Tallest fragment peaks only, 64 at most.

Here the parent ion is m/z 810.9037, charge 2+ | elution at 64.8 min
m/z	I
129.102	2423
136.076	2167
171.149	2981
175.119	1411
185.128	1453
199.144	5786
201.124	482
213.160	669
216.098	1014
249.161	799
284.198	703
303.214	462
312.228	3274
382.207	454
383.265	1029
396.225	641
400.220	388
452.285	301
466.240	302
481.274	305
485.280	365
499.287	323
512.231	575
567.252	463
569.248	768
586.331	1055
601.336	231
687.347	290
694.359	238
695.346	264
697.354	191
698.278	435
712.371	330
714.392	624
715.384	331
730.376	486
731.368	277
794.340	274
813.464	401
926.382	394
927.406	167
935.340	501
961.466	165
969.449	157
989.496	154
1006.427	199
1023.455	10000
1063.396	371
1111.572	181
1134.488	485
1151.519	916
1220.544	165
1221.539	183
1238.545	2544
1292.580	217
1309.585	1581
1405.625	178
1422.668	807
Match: VVLASQPDLECGFSR
Confidence: 0.99
Mods: none | Chemical formula: C70H113N19O23S | Mass error: -3.0 ppm | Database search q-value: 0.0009 | Protein: Cleavage and polyadenylation specificity factor subunit 2 (Cpsf2, O35218) | Position in protein: 325-339 | Taxon: Mus musculus | Stretches of unproven order: P7-E10, G12-S14
Identified fragments: a2 at 171.15 | y1 at 175.12 | internal LA at 185.13 | b2 at 199.14 | internal VL at 213.16 | internal SQ at 216.10 | internal VLA at 284.20 | b3 at 312.23 | b4 at 383.27 | internal LASQ at 400.22 | b5-H2O at 452.29 | y4 at 466.24 | y9++ at 512.23 | y10-H2O++ at 567.25 | y5 at 569.25 | y9-NH3 at 1006.43 | y9 at 1023.46 | y10-NH3 at 1134.49 | y10 at 1151.52 | y11-H2O at 1220.54 | y11-H2O iso1 at 1221.54 | y11 at 1238.55 | y12 at 1309.59 | y13 at 1422.67

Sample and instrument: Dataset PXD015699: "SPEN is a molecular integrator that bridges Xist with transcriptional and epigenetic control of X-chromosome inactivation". Organism(s): Mus musculus. Sample conditions: material: nuclear extract; extract: GFP-trap immunoprecipitate. Proteins were digested with trypsin. Acquisition: HCD on Q Exactive HF-X.